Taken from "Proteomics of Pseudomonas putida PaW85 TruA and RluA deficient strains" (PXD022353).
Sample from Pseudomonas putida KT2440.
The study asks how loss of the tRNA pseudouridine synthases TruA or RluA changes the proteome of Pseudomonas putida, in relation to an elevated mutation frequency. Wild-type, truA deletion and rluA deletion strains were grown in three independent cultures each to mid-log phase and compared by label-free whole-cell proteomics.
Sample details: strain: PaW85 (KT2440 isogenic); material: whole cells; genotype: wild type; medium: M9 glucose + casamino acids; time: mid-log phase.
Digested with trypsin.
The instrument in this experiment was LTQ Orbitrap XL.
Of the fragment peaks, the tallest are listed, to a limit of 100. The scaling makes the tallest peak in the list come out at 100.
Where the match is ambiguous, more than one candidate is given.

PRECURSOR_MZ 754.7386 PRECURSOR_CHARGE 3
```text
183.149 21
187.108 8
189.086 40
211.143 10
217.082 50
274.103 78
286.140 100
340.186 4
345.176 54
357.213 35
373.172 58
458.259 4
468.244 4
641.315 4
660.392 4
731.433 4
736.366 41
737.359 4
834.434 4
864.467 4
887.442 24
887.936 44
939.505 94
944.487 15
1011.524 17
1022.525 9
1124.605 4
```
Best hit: LGDVPLDSLDLLFKPEYATR - 90%
Chemical formula: C104H164N24O32 | Calculated monoisotopic mass: 2261.1943 Da | Share of listed intensity explained: 36% | Bond coverage: 7 of 19 | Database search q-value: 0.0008
Fragment annotation:
736.37 → y6+
864.47 → y7+
1011.52 → y8+
1124.61 → y9+
834.43 → y14++
939.51 → y16++
286.14 → b3+
641.32 → PLDSLD internal